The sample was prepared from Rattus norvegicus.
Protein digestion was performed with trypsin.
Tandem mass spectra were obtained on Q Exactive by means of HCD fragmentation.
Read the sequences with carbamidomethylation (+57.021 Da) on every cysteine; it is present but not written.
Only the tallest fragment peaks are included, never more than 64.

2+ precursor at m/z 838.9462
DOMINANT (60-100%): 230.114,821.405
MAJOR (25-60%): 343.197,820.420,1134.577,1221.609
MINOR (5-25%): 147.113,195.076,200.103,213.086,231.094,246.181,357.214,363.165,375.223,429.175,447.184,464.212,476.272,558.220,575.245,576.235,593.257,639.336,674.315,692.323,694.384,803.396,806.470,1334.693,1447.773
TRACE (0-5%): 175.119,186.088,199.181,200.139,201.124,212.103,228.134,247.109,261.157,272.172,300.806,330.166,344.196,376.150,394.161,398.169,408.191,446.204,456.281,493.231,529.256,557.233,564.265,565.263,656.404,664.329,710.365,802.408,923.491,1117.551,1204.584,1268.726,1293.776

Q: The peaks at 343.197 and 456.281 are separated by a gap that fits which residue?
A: The gap amounts to 113.084; the matching residue is leucine or isoleucine (L/I) at residue mass 113.084.

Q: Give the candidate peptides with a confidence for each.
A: TQILSPNTQGELTFK
P(correct): 99%

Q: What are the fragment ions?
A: b2 230.11, y10 1134.58, y11 1221.61, b3 343.20, y12 1334.69, y13 1447.77, y1 147.11, b2-NH3 213.09, b2-H2O 212.10, b4 456.28, y11-NH3 1204.58, y10-NH3 1117.55

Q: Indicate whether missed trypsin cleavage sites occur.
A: No, none.